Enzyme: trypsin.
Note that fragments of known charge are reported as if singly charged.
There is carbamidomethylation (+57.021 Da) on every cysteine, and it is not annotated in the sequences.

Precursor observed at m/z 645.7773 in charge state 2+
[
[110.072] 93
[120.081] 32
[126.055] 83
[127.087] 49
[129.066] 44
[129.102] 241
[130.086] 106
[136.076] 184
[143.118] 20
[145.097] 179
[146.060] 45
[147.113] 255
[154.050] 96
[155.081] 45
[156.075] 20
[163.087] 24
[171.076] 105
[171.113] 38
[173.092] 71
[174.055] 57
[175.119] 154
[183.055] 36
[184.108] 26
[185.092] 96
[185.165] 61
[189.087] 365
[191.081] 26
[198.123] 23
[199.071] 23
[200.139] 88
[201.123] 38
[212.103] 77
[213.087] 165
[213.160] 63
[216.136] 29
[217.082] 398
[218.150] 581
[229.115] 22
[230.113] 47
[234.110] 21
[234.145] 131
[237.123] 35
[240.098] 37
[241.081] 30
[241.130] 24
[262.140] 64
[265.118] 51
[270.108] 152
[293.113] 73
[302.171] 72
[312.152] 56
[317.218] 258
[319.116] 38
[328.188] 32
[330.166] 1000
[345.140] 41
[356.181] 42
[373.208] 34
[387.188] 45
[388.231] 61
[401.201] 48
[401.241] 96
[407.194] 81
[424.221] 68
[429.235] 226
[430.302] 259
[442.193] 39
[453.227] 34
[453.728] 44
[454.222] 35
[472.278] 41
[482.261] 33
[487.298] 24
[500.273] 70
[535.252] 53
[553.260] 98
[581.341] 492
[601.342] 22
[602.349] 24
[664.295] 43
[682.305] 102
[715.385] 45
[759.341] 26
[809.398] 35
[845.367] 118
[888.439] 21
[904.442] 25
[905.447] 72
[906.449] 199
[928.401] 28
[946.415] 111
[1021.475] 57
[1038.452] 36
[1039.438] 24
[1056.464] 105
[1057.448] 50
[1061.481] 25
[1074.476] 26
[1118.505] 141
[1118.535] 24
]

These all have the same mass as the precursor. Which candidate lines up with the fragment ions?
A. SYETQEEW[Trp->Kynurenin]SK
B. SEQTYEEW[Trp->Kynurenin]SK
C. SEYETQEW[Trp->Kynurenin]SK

SEQTYEEW[Trp->Kynurenin]SK, option B.

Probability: 90%
Ion assignments: 147.113 = y1, 234.145 = y2, 424.221 = y3, 553.260 = y4, 682.305 = y5, 845.367 = y6, 946.415 = y7, 1074.476 = y8, 217.082 = b2, 345.140 = b3, 129.102 = y1-H2O, 130.086 = y1-NH3, 216.136 = y2-H2O, 407.194 = y3-NH3, 535.252 = y4-H2O, 664.295 = y5-H2O, 928.401 = y7-H2O, 1056.464 = y8-H2O, 1057.448 = y8-NH3, 199.071 = b2-H2O, 189.087 = a2, 136.076 = immonium Y